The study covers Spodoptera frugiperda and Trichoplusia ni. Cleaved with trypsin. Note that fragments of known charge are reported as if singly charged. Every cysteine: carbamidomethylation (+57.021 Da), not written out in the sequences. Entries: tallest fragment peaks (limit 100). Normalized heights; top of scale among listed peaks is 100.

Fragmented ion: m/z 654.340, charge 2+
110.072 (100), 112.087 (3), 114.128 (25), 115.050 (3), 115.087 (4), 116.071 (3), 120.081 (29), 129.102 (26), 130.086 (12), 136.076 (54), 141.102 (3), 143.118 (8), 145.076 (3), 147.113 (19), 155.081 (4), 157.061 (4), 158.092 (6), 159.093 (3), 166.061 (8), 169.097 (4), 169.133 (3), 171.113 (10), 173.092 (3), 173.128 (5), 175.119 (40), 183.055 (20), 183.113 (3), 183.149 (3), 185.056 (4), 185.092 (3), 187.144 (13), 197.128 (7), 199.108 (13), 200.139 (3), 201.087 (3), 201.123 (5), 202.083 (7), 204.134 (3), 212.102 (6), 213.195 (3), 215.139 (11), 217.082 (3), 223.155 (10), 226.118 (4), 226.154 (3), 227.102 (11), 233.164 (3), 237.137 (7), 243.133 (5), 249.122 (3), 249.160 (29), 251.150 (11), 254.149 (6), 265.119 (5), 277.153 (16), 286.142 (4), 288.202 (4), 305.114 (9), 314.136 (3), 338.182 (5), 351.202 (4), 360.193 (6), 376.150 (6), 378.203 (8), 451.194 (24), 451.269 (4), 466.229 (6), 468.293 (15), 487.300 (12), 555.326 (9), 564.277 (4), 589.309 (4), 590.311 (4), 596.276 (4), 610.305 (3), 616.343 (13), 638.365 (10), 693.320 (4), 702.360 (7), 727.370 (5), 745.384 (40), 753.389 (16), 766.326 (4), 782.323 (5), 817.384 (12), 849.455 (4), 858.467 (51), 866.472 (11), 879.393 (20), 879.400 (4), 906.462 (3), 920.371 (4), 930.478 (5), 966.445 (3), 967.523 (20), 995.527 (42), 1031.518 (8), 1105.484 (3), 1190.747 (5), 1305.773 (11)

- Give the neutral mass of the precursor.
  Take the m/z, subtract 1.00728, multiply what remains by 2, and you get 1306.665 Da.

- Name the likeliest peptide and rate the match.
  #1 LYTLDM(ox)SPPVR - 99%

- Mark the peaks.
  175.119: y1 | 468.293: y4 | 555.326: y5 | 702.360: y6 | 817.384: y7 | 930.478: y8 | 1031.518: y9 | 277.153: b2 | 378.203: b3 | 158.092: y1-NH3 | 451.269: y4-NH3 | 638.365: y6-CH4SO | 753.389: y7-CH4SO | 866.472: y8-CH4SO | 967.523: y9-CH4SO | 360.193: b3-H2O | 249.160: a2 | 112.087: R-NH3 immonium | 136.076: Y immonium

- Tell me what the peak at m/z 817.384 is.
  The identity of the m/z 817.384 peak is y7: the last 7 residues (DMSPPVR), charge 1+.